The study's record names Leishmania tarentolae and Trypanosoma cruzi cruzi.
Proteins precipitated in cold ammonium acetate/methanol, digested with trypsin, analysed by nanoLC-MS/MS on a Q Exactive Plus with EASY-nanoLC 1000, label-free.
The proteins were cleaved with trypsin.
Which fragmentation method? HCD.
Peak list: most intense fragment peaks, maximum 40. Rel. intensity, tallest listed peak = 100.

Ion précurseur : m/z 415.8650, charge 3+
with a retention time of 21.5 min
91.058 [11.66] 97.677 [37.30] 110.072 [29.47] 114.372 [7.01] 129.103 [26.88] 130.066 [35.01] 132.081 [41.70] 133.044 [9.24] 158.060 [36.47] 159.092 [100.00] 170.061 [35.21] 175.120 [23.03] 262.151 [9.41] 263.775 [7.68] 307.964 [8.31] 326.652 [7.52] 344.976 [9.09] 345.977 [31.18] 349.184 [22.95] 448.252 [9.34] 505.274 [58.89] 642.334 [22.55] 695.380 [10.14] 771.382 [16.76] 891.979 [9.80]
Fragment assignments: 110.072 immonium H, 133.044 immonium C(cam), 159.092 immonium W, 175.120 y1, 262.151 y2, 349.184 y3, 448.252 y4, 505.274 y5, 642.334 y6, 771.382 y7
Call: WC[Carbamidomethyl]KEHGVSSR, high
Monoisotopic mass: 1244.5720 Da
Precursor error: +0.9 ppm
Backbone bonds with an ion: 7 of 9
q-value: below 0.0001
Protein: Uncharacterized protein (LtaPh_2807600, A0A640KKH6)